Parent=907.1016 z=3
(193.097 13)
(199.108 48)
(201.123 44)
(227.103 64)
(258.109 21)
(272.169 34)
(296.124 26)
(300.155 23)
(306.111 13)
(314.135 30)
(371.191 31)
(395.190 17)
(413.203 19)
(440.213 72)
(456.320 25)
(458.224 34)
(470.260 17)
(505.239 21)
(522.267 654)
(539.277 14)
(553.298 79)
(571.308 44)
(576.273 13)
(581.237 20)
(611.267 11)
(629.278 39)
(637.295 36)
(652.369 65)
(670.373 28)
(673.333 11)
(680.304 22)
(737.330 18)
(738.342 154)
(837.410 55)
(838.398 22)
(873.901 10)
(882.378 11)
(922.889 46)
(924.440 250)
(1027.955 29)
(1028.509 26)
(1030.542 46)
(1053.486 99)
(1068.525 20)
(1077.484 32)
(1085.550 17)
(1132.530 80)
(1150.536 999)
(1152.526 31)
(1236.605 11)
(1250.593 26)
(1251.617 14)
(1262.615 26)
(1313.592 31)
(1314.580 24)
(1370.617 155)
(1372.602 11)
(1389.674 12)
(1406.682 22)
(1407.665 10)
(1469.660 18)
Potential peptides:
  SIAGELVFQTGM[Oxidation]VGYPESVTDPSYR: confident, 99%
Bonds covered: 14 of 24; Organism: Sordaria macrospora; Residues the ladder does not order: S1-I2, A3-E5, F8-M12, P22-R25
Explained peaks:
- 199.108: internal-PE-CO
- 201.123: b2
- 227.103: internal-PE
- 258.109: internal-AGE
- 296.124: internal-PES-H2O
- 300.155: internal-GEL
- 306.111: internal-TGM[Oxidation]
- 314.135: internal-PES
- 371.191: internal-IAGE
- 413.203: internal-PESV
- 440.213: b5-H2O
- 458.224: b5
- 505.239: y4-NH3
- 522.267: y4
- 553.298: b6-H2O
- 571.308: b6
- 629.278: internal-PESVTD
- 637.295: y5
- 652.369: b7-H2O
- 670.373: b7
- 738.342: y6
- 837.410: y7
- 924.440: y8
- 1053.486: y9
- 1085.550: b11-H2O
- 1132.530: y10-H2O
- 1150.536: y10
- 1250.593: b12
- 1313.592: y11
- 1370.617: y12
- 1389.674: b14-NH3
- 1406.682: b14

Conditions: The sample analysed here came from Sordaria macrospora. Sample conditions: strain: R19027 (wild type); genotype: wild type; genome: PRJNA391581; material: mycelium; time: 7 days; medium: BMM liquid medium; method: trypsin digestion, pH 8. Protease used: trypsin.